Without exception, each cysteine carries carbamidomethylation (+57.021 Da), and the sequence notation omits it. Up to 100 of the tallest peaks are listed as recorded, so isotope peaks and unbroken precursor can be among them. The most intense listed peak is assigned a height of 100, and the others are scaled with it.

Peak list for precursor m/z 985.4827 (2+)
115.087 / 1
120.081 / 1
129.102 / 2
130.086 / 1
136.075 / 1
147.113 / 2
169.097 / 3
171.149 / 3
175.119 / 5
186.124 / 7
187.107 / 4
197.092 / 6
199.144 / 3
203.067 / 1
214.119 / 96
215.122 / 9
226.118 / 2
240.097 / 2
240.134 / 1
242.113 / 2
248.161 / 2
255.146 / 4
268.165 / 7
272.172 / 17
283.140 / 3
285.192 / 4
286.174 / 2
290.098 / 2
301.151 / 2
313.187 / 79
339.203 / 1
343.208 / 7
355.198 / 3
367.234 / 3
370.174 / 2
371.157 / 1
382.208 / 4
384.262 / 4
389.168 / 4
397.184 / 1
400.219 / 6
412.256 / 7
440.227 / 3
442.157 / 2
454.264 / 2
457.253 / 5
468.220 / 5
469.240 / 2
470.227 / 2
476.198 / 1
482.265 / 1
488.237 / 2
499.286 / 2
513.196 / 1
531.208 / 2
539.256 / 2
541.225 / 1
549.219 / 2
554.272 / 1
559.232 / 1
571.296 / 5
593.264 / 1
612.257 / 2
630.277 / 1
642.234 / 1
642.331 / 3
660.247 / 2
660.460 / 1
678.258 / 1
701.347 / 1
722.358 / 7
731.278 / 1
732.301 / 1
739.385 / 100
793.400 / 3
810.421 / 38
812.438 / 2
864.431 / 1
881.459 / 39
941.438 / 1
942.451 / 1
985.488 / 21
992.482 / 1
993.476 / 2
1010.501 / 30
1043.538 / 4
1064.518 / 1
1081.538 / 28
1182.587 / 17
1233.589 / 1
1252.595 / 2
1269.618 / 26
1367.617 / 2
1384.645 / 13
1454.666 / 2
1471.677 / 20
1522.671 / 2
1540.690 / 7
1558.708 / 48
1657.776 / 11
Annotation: 169.10 = int. AP; 171.15 = int. VV-CO; 175.12 = y1; 186.12 = a2; 187.11 = int. VS; 197.09 = b2-NH3; 199.14 = int. VV; 203.07 = int. SD; 214.12 = b2; 215.12 = b2 iso1; 240.13 = int. AAP; 255.15 = y2-NH3; 268.17 = int. VVS-H2O; 272.17 = y2; 283.14 = int. PAN; 285.19 = a3; 286.17 = int. VVS; 290.10 = int. SSD; 313.19 = b3; 343.21 = y3; 384.26 = a4; 389.17 = int. VSSD; 397.18 = int. PANN; 400.22 = int. NVVS; 412.26 = b4; 440.23 = y4-NH3; 457.25 = y4; 468.22 = int. PANNA; 482.27 = b5-NH3; 499.29 = b5; 554.27 = y5-NH3; 571.30 = y5; 642.33 = y6; 701.35 = b7; 722.36 = y7-NH3; 739.39 = y7; 793.40 = y8-NH3; 810.42 = y8; 864.43 = y9-NH3; 881.46 = y9; 942.45 = b10-H2O; 985.49 = p 2+; 992.48 = y10-H2O; 993.48 = y10-NH3; 1010.50 = y10; 1064.52 = y11-NH3; 1081.54 = y11; 1182.59 = y12; 1252.60 = y13-NH3; 1269.62 = y13; 1367.62 = y14-NH3; 1384.65 = y14; 1471.68 = y15; 1540.69 = y16-H2O; 1558.71 = y16; 1657.78 = y17
Interpretation: VNVVSSDSTAEAAPANNAPR 0.99
Modified residues: none; Elemental formula: C80H132N26O32; Precursor error: +0.4 ppm; Protein: ATP-dependent RNA helicase (LOC118275218, A0A9R0DST3); Taxon: Spodoptera frugiperda; Order not shown by the fragments: V1-N2

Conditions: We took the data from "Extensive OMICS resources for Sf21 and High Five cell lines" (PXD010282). Species listed for the study: Spodoptera frugiperda and Trichoplusia ni. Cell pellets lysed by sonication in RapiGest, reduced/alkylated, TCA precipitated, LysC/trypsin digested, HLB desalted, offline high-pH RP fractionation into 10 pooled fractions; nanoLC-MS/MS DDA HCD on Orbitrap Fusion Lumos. Conditions of this sample: strain: Sf21; material: cells; extract: tryptic peptides, high pH reversed-phase prefractionated; method: MaxQuant Andromeda peak list, HCD FTMS. Proteolysis was carried out with trypsin. Note that fragments of known charge are reported as if singly charged.